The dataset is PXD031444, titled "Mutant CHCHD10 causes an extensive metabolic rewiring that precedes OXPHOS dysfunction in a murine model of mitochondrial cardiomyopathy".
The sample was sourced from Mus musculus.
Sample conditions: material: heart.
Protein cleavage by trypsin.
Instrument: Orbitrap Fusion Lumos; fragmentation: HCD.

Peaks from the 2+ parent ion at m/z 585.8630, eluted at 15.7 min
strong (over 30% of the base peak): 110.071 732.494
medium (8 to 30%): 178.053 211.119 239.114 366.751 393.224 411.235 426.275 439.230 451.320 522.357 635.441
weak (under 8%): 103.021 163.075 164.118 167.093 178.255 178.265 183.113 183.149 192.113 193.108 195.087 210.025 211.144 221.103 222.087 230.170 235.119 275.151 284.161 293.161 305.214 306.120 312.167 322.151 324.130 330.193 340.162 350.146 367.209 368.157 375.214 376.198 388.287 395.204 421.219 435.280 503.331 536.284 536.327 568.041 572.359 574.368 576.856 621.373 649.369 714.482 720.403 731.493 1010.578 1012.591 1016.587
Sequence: VTTHPLAK(+304.21), 0.99
Mods: a TMTpro tag on K8
Precursor mass error: +1.8 ppm
Share of listed intensity explained: 71%
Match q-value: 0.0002
Organism: Mus musculus
Observed mass: 1169.711 Da
Residues the ladder does not order: none
Assigned peaks:
- Imm-H, 110.07
- b2-H2O, 183.11
- internal PL-CO, 183.15
- internal TH-CO, 211.12
- internal PL, 211.14
- internal TH-H2O, 221.10
- internal HP, 235.12
- internal TH, 239.11
- b3-H2O, 284.16
- intact tag, 305.21
- internal TTH-H2O, 322.15
- internal TTH, 340.16
- y4 2+, 366.75
- a4, 411.24
- b4-H2O, 421.22
- y5 2+, 435.28
- b4, 439.23
- y1, 451.32
- y2, 522.36
- b5, 536.28
- y7 2+, 536.33
- parent-H2O 2+, 576.86
- a6, 621.37
- y3, 635.44
- b6, 649.37
- y4-H2O, 714.48
- b7, 720.40
- y4, 732.49